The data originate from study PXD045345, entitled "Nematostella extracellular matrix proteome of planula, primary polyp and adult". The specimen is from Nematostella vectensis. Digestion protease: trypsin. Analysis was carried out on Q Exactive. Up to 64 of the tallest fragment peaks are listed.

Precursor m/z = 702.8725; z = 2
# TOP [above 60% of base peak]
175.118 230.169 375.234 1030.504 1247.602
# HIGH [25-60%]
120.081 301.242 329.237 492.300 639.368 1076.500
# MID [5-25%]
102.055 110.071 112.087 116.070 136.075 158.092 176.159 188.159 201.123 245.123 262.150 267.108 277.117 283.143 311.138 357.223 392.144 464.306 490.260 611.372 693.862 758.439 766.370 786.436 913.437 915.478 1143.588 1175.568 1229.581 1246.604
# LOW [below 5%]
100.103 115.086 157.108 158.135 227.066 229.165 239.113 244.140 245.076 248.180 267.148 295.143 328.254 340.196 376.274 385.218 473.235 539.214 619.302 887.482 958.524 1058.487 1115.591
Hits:
- [+229.1629]-VYFFEDLSR (0.99)
Elemental formula: C64[13C]4H98N13[15N]O18; Share of listed intensity explained: 78%; Taxon: Nematostella vectensis; Measured neutral mass: 1403.730 Da; Residues the ladder does not order: none
Ion assignments: 102.055 [E immonium] | 112.087 [R-NH3 immonium] | 120.081 [F immonium] | 136.075 [Y immonium] | 157.108 [y1-H2O] | 158.092 [y1-NH3] | 175.118 [y1] | 201.123 [int(LS)] | 227.066 [int(ED-H2O)] | 230.169 [whole tag] | 244.140 [y2-H2O] | 245.076 [int(ED)] | 245.123 [y2-NH3] | 262.150 [y2] | 267.148 [int(FF-CO)] | 277.117 [int(FE)] | 283.143 [int(YF-CO)] | 295.143 [int(FF)] | 301.242 [a1] | 311.138 [int(YF)] | 329.237 [b1] | 357.223 [y3-H2O] | 375.234 [y3] | 392.144 [int(FED)] | 464.306 [a2] | 473.235 [y4-NH3] | 490.260 [y4] | 492.300 [b2] | 539.214 [int(FFED)] | 611.372 [a3] | 619.302 [y5] | 639.368 [b3] | 693.862 [p-H2O(2+)] | 758.439 [a4] | 766.370 [y6] | 786.436 [b4] | 887.482 [a5] | 913.437 [y7] | 915.478 [b5] | 1030.504 [b6] | 1058.487 [y8-H2O] | 1076.500 [y8] | 1115.591 [a7] | 1143.588 [b7]